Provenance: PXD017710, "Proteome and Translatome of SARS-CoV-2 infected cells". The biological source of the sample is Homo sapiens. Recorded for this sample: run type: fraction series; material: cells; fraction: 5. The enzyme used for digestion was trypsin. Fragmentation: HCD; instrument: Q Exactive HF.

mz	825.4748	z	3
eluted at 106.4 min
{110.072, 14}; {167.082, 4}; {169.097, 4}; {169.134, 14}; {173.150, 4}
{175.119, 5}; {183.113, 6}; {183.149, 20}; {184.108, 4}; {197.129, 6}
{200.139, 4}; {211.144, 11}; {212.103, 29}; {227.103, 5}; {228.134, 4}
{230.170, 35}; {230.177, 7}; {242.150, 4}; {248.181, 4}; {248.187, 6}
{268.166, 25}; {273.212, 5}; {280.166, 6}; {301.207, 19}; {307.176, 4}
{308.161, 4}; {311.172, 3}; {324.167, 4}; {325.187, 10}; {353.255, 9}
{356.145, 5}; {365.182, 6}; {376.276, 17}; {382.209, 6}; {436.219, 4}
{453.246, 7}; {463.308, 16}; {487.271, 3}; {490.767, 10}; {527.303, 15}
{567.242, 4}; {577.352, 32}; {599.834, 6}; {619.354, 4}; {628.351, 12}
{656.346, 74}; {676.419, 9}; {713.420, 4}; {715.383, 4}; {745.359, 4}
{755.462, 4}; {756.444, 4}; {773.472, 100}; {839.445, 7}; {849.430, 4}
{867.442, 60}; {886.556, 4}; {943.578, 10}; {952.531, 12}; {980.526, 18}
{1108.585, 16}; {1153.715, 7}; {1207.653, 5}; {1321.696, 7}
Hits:
1. [+229.1629]-APEEPNIQVNPLGIPVNSK[+229.1629] (0.99)
Intensity explained: 84%
Protein match: Cell surface glycoprotein MUC18 (MCAM, P43121)
Position in protein: 135-153
Protein's organism: Homo sapiens
Observed mass: 2473.403 Da
Order not shown by the fragments: P2-E3, P5-N6, P11-L12
Annotation: 376.276 (y1); 463.308 (y2); 577.352 (y3); 676.419 (y4); 773.472 (y5); 886.556 (y6); 943.578 (y7); 1153.715 (y9); 301.207 (b1); 527.303 (b3); 656.346 (b4); 867.442 (b6); 980.526 (b7); 1108.585 (b8); 1207.653 (b9); 1321.696 (b10); 755.462 (y5-18); 756.444 (y5-17); 849.430 (b6-18); 273.212 (a1); 628.351 (a4); 839.445 (a6); 952.531 (a7); 169.134 (internal PV-28); 183.149 (internal PL-28); 184.108 (internal PN-28); 197.129 (internal PV); 200.139 (internal NI-28); 211.144 (internal PL); 212.103 (internal PN); 227.103 (internal PE); 228.134 (internal NI); 242.150 (internal IQ); 268.166 (internal PLG); 311.172 (internal VNP); 325.187 (internal PNI); 356.145 (internal PEE); 382.209 (internal NPLG); 453.246 (internal PNIQ); 567.242 (internal PEEPN); 230.170 (intact tag)